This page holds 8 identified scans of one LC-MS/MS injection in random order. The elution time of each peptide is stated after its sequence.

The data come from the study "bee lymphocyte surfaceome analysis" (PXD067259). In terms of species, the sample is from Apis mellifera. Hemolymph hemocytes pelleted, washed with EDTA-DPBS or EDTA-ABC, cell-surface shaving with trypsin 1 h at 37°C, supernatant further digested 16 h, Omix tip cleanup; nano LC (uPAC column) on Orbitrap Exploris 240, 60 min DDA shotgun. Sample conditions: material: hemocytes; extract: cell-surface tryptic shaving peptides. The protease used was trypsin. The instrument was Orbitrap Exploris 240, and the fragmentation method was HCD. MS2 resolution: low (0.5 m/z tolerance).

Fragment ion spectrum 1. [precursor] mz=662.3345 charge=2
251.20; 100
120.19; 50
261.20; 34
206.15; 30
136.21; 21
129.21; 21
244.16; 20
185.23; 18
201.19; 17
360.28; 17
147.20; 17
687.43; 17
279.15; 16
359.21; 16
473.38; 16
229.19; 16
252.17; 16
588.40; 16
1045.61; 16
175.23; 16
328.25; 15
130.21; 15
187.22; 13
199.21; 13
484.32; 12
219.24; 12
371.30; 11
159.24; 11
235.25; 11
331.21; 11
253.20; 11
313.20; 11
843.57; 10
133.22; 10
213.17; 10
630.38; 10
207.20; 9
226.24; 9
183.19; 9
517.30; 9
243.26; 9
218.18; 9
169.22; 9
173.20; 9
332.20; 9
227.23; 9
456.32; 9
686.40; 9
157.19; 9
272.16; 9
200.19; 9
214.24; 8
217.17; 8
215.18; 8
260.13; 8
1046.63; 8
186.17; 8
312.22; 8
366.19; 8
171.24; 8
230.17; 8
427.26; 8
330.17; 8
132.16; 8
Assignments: 147.20 [y1+], 261.20 [y2+], 360.28 [y3+], 473.38 [y4+], 588.40 [y5+], 687.43 [y6+], 843.57 [y8+], 1045.61 [y10+], 279.15 [b2+], 366.19 [b3+], 129.21 [y1-H2O+], 243.26 [y2-H2O+], 244.16 [y2-NH3+], 456.32 [y4-NH3+], 251.20 [a2+], 120.19 [F immonium], 1046.63 [y10+ iso1]
Peptide: MFSDGVVDLVNK
Probability correct: 0.99
Elution time: 35.6 minutes

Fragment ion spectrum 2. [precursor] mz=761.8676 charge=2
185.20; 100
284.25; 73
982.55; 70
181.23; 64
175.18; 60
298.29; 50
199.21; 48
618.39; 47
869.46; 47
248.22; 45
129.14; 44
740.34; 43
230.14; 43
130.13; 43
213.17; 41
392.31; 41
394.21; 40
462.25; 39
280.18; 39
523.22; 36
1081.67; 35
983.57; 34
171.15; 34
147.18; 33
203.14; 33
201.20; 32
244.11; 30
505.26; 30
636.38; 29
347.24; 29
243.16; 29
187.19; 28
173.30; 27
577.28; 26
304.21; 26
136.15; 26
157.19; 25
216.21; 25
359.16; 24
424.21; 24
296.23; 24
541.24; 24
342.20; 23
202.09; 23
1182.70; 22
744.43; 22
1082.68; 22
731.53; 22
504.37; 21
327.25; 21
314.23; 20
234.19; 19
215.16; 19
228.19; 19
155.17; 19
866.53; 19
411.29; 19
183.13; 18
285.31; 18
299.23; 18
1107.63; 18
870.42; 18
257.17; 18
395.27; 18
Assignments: 147.18 [y1+], 248.22 [y2+], 347.24 [y3+], 462.25 [y4+], 577.28 [y5+], 740.34 [y6+], 869.46 [y7+], 982.55 [y8+], 1081.67 [y9+], 1182.70 [y10+], 129.14 [b2+], 244.11 [b3+], 541.24 [b6+], 424.21 [b5-H2O+], 523.22 [b6-H2O+], 636.38 [b7-H2O+], 216.21 [a3+], 136.15 [Y immonium], 870.42 [y7+ iso1], 983.57 [y8+ iso1], 1082.68 [y9+ iso1]
Peptide: AGDPTVLEYDDVTK
Probability correct: 0.99
Elution time: 25.3 minutes

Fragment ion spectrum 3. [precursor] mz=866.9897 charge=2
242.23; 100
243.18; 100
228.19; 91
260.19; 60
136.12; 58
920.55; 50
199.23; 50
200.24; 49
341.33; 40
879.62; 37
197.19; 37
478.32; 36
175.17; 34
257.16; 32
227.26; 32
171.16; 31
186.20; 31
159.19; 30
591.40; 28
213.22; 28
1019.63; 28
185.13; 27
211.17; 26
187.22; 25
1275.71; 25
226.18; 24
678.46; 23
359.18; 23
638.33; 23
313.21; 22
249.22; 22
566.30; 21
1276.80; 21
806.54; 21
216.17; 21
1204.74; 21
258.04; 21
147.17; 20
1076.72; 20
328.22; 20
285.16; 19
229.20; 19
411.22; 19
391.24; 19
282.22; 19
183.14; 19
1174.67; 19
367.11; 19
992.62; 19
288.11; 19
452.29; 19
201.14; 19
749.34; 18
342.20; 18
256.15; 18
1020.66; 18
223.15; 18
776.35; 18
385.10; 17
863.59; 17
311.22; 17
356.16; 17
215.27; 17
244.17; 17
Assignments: 260.19 [y2+], 359.18 [y3+], 228.19 [b2+], 341.33 [b3+], 591.40 [b5+], 678.46 [b6+], 749.34 [b7+], 806.54 [b8+], 863.59 [b9+], 920.55 [b10+], 1019.63 [b11+], 1076.72 [b12+], 1204.74 [b13+], 1275.71 [b14+], 242.23 [y2-H2O+], 211.17 [b2-NH3+], 313.21 [a3+], 1020.66 [b11+ iso1], 1276.80 [b14+ iso1]
Peptide: NLLLHSAGGGVGQAVVQL
Probability correct: 0.99
Elution time: 43.3 minutes

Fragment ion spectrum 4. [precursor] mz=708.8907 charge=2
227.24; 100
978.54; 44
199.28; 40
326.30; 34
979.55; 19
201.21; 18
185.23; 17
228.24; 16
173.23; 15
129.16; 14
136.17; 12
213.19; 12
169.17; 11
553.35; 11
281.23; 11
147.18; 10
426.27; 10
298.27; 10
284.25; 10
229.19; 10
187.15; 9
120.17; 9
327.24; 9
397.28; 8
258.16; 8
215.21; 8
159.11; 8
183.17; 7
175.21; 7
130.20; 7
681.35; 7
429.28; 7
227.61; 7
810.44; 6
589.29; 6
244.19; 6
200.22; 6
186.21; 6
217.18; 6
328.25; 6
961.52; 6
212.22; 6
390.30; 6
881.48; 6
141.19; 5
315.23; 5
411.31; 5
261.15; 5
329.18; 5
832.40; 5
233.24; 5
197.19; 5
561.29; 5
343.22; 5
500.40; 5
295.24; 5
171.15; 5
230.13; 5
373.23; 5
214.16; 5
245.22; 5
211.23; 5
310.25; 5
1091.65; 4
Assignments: 147.18 [y1+], 390.30 [y3+], 553.35 [y4+], 681.35 [y5+], 810.44 [y6+], 881.48 [y7+], 978.54 [y8+], 1091.65 [y9+], 227.24 [b2+], 326.30 [b3+], 129.16 [y1-H2O+], 258.16 [y2-H2O+], 373.23 [y3-NH3+], 961.52 [y8-NH3+], 199.28 [a2+], 298.27 [a3+], 411.31 [a4+], 136.17 [Y immonium], 979.55 [y8+ iso1]
Peptide: ILVIPAEQYNEK
Probability correct: 0.99
Elution time: 28.4 minutes

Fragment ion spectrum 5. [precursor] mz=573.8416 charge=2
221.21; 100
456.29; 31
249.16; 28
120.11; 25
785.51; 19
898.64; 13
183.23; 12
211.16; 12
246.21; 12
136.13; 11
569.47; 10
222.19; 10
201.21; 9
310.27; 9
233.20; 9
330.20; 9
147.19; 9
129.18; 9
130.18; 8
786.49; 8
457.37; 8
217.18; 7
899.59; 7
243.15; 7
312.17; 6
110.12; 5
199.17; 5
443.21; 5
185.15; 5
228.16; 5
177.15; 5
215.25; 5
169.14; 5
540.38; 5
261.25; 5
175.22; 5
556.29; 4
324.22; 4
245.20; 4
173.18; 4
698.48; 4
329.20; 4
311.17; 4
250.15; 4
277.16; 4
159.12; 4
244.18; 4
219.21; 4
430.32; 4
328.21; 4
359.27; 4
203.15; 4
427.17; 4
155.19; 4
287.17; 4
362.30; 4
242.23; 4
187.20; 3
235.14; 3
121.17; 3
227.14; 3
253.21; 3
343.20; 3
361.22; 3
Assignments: 147.19 [y1+], 246.21 [y2+], 359.27 [y3+], 456.29 [y4+], 569.47 [y5+], 698.48 [y6+], 785.51 [y7+], 898.64 [y8+], 249.16 [b2+], 362.30 [b3+], 129.18 [y1-H2O+], 228.16 [y2-H2O+], 221.21 [a2+], 120.11 [F immonium], 457.37 [y4+ iso1], 786.49 [y7+ iso1], 899.59 [y8+ iso1]
Peptide: TFLSELPIVK
Probability correct: 0.99
Elution time: 45.6 minutes

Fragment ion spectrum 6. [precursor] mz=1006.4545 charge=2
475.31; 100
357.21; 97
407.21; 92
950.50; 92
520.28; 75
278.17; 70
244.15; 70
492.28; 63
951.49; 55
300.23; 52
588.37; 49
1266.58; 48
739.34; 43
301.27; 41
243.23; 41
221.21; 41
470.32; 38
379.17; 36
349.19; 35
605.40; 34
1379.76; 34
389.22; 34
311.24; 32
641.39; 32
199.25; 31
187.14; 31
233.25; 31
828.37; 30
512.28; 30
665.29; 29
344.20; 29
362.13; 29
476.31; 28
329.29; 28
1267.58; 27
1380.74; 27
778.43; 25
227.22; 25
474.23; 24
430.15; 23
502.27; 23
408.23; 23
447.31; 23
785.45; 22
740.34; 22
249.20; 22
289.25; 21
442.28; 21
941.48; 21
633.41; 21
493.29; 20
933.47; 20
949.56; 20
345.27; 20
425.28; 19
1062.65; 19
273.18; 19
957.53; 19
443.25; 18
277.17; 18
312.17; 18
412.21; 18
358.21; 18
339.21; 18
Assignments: 739.34 [y6+], 950.50 [y8+], 1266.58 [y12+], 1379.76 [y13+], 221.21 [b2+], 278.17 [b3+], 407.21 [b4+], 520.28 [b5+], 633.41 [b6+], 1062.65 [b11+], 933.47 [y8-NH3+], 389.22 [b4-H2O+], 502.27 [b5-H2O+], 785.45 [b8-H2O+], 379.17 [a4+], 492.28 [a5+], 605.40 [y11++ or a6+], 408.23 [b4+ iso1], 740.34 [y6+ iso1], 951.49 [y8+ iso1], 1267.58 [y12+ iso1], 1380.74 [y13+ iso1]
Peptide: YGGELILGGSDPNHYEGSF
Probability correct: 0.99
Elution time: 39.4 minutes

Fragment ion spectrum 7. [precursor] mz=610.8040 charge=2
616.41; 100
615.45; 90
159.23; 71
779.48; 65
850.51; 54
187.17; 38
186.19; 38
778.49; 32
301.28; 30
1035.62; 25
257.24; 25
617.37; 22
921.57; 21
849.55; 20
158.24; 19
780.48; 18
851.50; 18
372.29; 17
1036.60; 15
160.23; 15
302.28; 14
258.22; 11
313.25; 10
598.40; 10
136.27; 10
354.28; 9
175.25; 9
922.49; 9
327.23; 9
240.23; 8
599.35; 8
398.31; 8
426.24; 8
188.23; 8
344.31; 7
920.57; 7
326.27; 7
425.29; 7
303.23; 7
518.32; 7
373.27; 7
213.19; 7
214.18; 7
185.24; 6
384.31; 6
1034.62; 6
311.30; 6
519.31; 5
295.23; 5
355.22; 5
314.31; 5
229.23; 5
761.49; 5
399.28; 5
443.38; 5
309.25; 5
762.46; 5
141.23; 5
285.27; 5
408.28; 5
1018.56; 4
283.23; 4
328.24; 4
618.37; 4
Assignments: 175.25 [y1+], 303.23 [y3+], 518.32 [y5+], 615.45 [y6+], 778.49 [y7+], 849.55 [y8+], 920.57 [y9+], 1034.62 [y10+], 187.17 [b2+], 301.28 [b3+], 372.29 [b4+], 443.38 [b5+], 158.24 [y1-NH3+], 285.27 [y3-H2O+], 598.40 [y6-NH3+], 761.49 [y7-NH3+], 283.23 [b3-H2O+], 354.28 [b4-H2O+], 426.24 [b5-NH3+], 159.23 [a2+], 344.31 [a4+], 1018.56 [a11+], 136.27 [Y immonium]
Peptide: SVNAAYPSQAGR
Probability correct: 0.99
Elution time: 9.8 minutes

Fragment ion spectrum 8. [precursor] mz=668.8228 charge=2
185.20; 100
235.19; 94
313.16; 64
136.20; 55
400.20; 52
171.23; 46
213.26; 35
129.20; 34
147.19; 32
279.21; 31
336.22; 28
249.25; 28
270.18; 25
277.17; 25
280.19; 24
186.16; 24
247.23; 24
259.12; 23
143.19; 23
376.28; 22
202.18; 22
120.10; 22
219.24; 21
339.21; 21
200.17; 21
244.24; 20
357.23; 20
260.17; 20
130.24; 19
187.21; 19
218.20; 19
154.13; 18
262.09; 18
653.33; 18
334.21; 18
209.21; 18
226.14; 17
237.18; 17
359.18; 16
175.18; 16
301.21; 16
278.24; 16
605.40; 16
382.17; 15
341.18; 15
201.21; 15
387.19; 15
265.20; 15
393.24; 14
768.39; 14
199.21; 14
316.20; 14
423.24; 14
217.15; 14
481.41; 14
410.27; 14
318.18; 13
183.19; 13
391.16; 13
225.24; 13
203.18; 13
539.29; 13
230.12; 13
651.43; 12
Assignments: 147.19 [y1+], 262.09 [y2+], 376.28 [y3+], 539.29 [y4+], 653.33 [y5+], 768.39 [y6+], 213.26 [b2+], 129.20 [y1-H2O+], 244.24 [y2-H2O+], 359.18 [y3-NH3+], 185.20 [a2+], 136.20 [Y immonium]
Peptide: LVENLDNYNDK
Probability correct: 0.99
Elution time: 17.7 minutes